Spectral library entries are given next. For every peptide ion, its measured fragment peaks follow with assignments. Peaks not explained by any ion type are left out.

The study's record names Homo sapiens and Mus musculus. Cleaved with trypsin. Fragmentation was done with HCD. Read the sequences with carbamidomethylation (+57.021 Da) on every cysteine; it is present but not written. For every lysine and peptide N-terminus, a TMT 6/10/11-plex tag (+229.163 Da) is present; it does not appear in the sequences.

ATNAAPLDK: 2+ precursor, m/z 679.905
216.0975 2 int TN
230.1697 100 whole tag
273.2120 12 a1+
287.1347 4 int TNA
301.2074 19 b1+
374.2605 4 a2+
376.2763 73 y1+
402.2561 10 b2+
488.3088 2 a3+
491.3048 17 y2+
498.2887 2 b3-H2O+
516.2996 21 b3+
559.3431 16 a4+
587.3384 39 b4+
604.3889 4 y3+
630.3800 10 a5+
641.3547 2 b5-NH3+
658.3760 47 b5+
671.3948 12 precursor-NH3++
701.4438 56 y4+
772.4813 13 y5+
843.5209 9 y6+
957.5627 5 y7+
1058.6110 8 y8+
Assignment confidence: 99%

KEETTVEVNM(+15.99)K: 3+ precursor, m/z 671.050
230.1689 100 whole tag
358.7371 8 b2++
359.2482 5 y1-NH3+
376.2740 44 y1+
423.2559 16 b3++
459.3085 19 y2-CH4SO+
473.7800 13 b4++
515.2999 11 b5-H2O++
524.3055 42 b5++
564.8294 6 b6-H2O++
565.3375 7 b6-NH3++
573.3528 26 y3-CH4SO+
573.8414 24 b6++
587.4344 7 b1+
637.3466 8 y3+
638.3618 60 b7++
638.8618 71 b7++ isotope
649.7146 23 precursor-CH4SO+++
687.8944 15 b8++
688.3962 19 b8++ isotope
744.9119 6 b9++
745.4201 9 b9++ isotope
801.4664 14 y5-CH4SO+
900.5273 6 y6-CH4SO+
1275.7037 8 b7+
1276.7025 8 b7+ isotope
Assignment confidence: 99%